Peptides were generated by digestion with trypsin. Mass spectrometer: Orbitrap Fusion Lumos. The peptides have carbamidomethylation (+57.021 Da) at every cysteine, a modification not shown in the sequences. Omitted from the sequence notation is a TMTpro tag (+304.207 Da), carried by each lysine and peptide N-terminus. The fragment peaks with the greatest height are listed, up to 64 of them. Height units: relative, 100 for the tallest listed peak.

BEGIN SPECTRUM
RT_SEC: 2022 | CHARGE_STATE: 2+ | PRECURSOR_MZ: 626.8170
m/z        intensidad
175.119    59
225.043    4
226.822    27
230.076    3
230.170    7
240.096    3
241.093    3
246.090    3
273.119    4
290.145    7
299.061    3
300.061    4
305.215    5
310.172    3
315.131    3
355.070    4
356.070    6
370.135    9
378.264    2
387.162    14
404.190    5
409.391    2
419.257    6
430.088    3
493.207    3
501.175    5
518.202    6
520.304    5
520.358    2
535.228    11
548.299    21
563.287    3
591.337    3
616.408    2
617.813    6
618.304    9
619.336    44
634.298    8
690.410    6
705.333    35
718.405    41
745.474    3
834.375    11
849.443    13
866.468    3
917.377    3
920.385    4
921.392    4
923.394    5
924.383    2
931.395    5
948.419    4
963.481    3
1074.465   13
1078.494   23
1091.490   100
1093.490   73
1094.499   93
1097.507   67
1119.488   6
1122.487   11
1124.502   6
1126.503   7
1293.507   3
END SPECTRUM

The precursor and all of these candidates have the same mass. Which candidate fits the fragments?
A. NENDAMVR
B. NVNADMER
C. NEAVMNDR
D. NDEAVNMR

Which one? C, NEAVMNDR. The counts of b and y ions that match are 6 for A, 4 for B, 13 for C and 4 for D.

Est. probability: 99%
Annotation: 175.119 = y1 | 273.119 = y2-17 | 290.145 = y2 | 305.215 = intact tag | 387.162 = y3-17 | 404.190 = y3 | 419.257 = b1 | 518.202 = y4-17 | 520.304 = a2 | 535.228 = y4 | 548.299 = b2 | 591.337 = a3 | 617.813 = prec-18^2 | 618.304 = prec-17^2 | 619.336 = b3 | 634.298 = y5 | 690.410 = a4 | 705.333 = y6 | 718.405 = b4 | 834.375 = y7 | 849.443 = b5 | 963.481 = b6